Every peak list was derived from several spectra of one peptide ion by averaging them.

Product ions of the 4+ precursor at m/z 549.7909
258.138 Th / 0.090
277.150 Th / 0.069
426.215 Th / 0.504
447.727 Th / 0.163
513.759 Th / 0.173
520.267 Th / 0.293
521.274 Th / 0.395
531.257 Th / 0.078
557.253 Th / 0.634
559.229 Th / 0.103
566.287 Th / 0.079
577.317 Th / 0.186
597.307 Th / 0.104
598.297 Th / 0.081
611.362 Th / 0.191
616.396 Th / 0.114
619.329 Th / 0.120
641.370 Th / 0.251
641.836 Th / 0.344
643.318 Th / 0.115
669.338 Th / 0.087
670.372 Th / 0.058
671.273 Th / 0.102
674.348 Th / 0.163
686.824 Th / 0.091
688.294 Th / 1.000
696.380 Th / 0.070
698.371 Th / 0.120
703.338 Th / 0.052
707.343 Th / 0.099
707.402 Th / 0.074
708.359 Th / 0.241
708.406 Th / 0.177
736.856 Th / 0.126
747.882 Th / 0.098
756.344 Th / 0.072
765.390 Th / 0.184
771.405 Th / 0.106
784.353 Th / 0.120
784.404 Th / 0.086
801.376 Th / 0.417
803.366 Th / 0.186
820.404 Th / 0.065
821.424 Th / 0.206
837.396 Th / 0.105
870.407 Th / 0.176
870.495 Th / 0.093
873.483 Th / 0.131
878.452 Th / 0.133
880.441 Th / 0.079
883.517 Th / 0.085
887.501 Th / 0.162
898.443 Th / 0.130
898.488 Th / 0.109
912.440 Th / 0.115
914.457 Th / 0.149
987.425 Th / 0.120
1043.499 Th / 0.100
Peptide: KFVVHNVSELELLMMHNR 99%
Mods: none | Molecular formula: C97H158N28O26S2 | Monoisotopic mass: 2195.1343 Da | Explained intensity: 42% | Backbone bonds with an ion: 9 of 17
Fragment ions: 426.215 = y3, 557.253 = y4, 577.317 = b10 2+, 611.362 = b5, 641.836 = b11 2+, 643.318 = y10 2+, 671.273 = y5-NH3, 686.824 = y11 2+, 688.294 = y5, 698.371 = b12 2+, 707.402 = b6-H2O, 784.353 = y6-NH3, 801.376 = y6, 914.457 = y7, 1043.499 = y8

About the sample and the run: Sample: Zea mays. Tandem mass spectra were obtained by CID.